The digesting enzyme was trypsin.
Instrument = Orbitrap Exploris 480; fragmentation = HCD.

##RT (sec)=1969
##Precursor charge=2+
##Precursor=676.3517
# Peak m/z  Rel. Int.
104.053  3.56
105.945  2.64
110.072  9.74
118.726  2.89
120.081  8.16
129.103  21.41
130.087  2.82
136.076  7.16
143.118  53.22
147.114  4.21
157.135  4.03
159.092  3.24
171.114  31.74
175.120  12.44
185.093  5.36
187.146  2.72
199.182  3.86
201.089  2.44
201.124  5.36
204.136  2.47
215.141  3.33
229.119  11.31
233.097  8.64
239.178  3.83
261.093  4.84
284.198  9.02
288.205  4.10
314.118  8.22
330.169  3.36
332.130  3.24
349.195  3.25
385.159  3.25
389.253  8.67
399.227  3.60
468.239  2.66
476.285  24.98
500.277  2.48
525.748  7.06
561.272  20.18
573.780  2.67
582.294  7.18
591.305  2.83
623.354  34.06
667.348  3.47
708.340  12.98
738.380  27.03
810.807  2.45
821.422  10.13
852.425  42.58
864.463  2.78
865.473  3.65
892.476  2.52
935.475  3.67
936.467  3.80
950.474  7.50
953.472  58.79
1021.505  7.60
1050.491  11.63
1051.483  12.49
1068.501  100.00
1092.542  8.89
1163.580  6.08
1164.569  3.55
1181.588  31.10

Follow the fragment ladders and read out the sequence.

From precursor m/z 676.3517 and charge 2+, the neutral mass comes to 1350.689 Da.

Stepping through the y ions from the C-terminus, beginning from water plus a proton (19.018):
y1 175.120: +156.102 = R
y2 288.205: +113.085 = L/I
y3 389.253: +101.048 = T
y4 476.285: +87.032 = S
y5 623.354: +147.069 = F
y6 738.380: +115.026 = D
y7 852.425: +114.045 = N
y8 953.472: +101.047 = T
y9 1068.501: +115.029 = D
y10 1181.588: +113.087 = L/I
Gap between the last y ion and the whole peptide (MH+): 170.11 = a gap consistent with A + V, or G + L/I

b ladder as read from the N-terminus, with a proton (1.007) as the base:
b2 171.114: +170.107 = a gap consistent with A + V, or G + L/I
b3 284.198: +113.084 = L/I
b4 399.227: +115.029 = D
b5 500.277: +101.050 = T

Combined: (170.107 Da)LDTNDFSTLR. These steps give only the mass of each gap. Each L may be isoleucine.

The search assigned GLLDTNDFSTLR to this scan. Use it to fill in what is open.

- GL: calculated 170.106, observed 170.107
Total: 1350.678 Da calculated, 1350.689 Da from the precursor.

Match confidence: almost certain, 99%
Matched peaks:
y_9	1068.501
y_8	953.472
a_2	143.118
y_7	852.425
y_5	623.354
b_2	171.114
y_10	1181.588
y_6	738.380
y_4	476.285
y_9-NH3	1051.483
y_1	175.120
y_9-H2O	1050.491
LD internal	229.119
b_3	284.198
y_3	389.253
immonium F	120.081
y_10-H2O^2	582.294
y_9-H2O^2	525.748
y_10-H2O	1163.580
LD-CO internal	201.124
y_2	288.205
b_4	399.227
y_10-NH3	1164.569
precursor-H2O^2	667.348
LDT internal	330.169
TL internal	215.141
TL-CO internal	187.146
y_8-H2O^2	468.239
b_5	500.277
Another precursor seems to contribute: EMAAELFPDAMK (2+, m/z 676.82): y_1 147.114, b_2 261.093, b_3 332.130, y_5 561.272, y_6 708.340, y_7 821.422, y_8 950.474, y_9 1021.505, y_10 1092.542